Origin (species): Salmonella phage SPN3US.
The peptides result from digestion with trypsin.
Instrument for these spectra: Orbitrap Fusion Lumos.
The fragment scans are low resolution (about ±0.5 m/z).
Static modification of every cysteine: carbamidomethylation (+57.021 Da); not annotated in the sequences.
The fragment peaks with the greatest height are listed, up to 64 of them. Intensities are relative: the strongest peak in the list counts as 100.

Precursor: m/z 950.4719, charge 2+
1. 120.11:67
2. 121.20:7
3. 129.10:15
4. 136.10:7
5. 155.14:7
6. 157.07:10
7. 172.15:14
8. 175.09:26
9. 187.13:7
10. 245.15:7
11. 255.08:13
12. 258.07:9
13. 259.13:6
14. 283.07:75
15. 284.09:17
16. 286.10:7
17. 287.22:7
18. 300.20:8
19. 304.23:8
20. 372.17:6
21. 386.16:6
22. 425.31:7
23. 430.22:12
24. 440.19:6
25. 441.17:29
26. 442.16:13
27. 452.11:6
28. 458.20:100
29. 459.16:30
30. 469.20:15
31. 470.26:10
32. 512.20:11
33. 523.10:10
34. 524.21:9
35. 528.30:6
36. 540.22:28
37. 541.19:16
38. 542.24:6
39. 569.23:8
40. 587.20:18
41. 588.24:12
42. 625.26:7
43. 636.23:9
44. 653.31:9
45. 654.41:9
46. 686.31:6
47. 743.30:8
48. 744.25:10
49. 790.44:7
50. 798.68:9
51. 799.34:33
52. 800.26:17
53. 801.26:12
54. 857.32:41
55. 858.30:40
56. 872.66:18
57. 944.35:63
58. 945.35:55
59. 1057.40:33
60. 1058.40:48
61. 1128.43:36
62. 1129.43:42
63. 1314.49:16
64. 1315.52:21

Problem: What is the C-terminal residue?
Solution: That is arginine (R).

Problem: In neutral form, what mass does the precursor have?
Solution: In daltons, 1898.929, from (m/z − 1.00728) × 2.

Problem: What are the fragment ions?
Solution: imm(F) 120.11, a2 129.10, b2 or y1-H2O 157.07, y1 175.09, a5 430.22, y4-NH3 or b5-NH3 441.17, y4 or b5 458.20, b6-NH3 or y5-H2O 569.23, y5 587.20, y6 686.31, y7 743.30, a7 744.25, y16++ 799.34, y8 800.26, y9 857.32, y17++ 872.66, y10 944.35, y11 1057.40, y12 1128.43, y13 1314.49

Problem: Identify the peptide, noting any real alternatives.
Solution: {"GVFPGQWALSGGGVEPGER": "high"}